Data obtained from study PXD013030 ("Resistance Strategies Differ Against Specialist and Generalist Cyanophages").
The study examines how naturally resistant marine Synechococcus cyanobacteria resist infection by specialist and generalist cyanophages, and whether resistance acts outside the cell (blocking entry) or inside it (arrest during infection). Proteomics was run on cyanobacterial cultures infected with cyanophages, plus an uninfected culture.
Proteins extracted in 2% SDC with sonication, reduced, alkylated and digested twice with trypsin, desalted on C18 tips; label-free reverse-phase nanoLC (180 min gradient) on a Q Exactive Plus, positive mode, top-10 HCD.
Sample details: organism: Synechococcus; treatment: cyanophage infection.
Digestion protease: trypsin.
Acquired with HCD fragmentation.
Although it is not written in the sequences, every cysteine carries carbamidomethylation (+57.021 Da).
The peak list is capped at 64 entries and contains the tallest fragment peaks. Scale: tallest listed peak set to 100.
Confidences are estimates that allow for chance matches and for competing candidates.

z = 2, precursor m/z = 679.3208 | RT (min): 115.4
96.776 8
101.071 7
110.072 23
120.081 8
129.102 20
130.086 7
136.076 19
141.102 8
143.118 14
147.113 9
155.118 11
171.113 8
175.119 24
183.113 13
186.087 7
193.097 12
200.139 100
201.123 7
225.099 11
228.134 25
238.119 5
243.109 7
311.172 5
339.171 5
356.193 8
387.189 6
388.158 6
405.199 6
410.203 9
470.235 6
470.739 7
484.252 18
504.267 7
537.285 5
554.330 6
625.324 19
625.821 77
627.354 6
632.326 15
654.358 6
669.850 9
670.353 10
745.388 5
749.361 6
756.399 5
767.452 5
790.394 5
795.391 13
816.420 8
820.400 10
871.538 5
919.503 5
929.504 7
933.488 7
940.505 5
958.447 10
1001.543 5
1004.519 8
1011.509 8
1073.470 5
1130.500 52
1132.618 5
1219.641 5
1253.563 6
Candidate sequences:
1. NIGDYYGAVEEK [0.99]
Modified residues: none; Formula: C60H88N14O22; Calculated monoisotopic mass: 1356.6198 Da; Error: +5.4 ppm; Intensity explained: 38%; Cleavages seen: 8 of 11; Measured neutral mass: 1356.627 Da; Cleavage: one end was not made by the enzyme; Stretches of unproven order: N1-I2, G7-A8
Matched peaks: 200.139: a2 | 1130.500: y10 | 228.134: b2 | 129.102: y1-H2O | 136.076: Y immonium | 632.326: y6 | 795.391: y7 | 958.447: y8 | 147.113: y1 | 130.086: y1-NH3 | 504.267: y4 | 405.199: y3 | 387.189: y3-H2O | 1073.470: y9